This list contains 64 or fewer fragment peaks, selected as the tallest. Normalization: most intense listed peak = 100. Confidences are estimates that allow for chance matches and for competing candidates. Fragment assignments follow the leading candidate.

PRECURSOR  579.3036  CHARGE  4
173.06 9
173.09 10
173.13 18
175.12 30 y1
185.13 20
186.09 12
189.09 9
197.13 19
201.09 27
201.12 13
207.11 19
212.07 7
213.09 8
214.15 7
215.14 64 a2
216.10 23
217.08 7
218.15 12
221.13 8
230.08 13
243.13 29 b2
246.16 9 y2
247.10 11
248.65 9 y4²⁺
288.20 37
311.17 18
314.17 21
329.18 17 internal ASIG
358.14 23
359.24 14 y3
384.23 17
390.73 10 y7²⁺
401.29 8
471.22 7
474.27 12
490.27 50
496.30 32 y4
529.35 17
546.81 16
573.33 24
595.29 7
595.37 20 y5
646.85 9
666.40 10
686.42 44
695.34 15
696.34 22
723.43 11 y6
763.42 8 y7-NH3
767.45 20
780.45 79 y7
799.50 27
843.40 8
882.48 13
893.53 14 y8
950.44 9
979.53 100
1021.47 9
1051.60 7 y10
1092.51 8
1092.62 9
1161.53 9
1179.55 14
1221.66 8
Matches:
1) LESFEDRPFAAASIGQVHLAR | 99%
Modified residues: none
Molecular formula: C103H160N30O31
Calculated mass: 2313.1866 Da
Share of listed intensity explained: 29%
Backbone bonds with an ion: 10 of 20
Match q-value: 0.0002
Measured neutral mass: 2313.185 Da
Stretches of unproven order: L1-E2, S3-A11, A12-S13

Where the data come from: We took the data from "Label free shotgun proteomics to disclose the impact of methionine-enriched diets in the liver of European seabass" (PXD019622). Biological source: Dicentrarchus labrax. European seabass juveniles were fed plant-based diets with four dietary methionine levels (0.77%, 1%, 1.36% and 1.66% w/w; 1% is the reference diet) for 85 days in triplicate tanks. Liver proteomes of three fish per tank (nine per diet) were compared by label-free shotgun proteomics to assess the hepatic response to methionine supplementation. The sample: material: liver; time: 85 days of feeding. Digested with trypsin. Mass spectrometer: Q Exactive.